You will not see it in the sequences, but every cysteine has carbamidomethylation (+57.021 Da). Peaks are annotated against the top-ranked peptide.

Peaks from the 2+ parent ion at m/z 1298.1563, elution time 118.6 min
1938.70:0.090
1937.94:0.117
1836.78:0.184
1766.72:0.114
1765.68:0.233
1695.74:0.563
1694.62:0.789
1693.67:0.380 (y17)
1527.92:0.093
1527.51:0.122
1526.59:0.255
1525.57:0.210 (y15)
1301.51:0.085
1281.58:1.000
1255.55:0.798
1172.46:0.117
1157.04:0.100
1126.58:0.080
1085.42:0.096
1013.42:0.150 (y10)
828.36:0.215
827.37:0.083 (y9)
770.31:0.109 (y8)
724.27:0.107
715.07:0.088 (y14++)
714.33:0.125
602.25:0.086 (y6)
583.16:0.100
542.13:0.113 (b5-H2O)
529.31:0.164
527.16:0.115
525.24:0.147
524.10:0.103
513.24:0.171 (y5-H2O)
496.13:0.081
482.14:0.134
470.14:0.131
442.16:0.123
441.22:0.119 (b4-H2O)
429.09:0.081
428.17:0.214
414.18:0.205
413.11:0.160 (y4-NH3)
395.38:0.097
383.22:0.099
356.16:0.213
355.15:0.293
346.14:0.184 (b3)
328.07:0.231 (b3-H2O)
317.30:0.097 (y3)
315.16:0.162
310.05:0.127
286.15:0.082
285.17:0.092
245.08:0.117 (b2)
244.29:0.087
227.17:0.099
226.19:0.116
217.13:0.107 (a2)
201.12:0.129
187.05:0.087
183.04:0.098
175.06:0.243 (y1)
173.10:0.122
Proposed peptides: {"EDTITVTAAPAPQESAWGPAATIAAR": "90%"}
Modifications: none
Formula: C113H179N31O39
Theoretical neutral mass: 2594.2976 Da
Precursor mass error: +0.2 ppm
Intensity explained: 23%
From protein: Ferrichrome outer membrane transporter/phage receptor (fhuA, P06971)
Position in protein: 39-64

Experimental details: Sample from Escherichia coli. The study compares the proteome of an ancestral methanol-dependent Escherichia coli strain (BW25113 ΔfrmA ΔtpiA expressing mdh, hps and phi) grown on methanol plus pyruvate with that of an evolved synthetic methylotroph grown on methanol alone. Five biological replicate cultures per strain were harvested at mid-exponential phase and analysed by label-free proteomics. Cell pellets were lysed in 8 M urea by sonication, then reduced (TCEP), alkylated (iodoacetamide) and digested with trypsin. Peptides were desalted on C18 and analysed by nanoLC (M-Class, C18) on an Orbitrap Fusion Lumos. Conditions of this sample: material: cells. The sample was digested using trypsin. What were the spectra measured on? Orbitrap Fusion Lumos. Fragment m/z values are accurate only to about 0.5.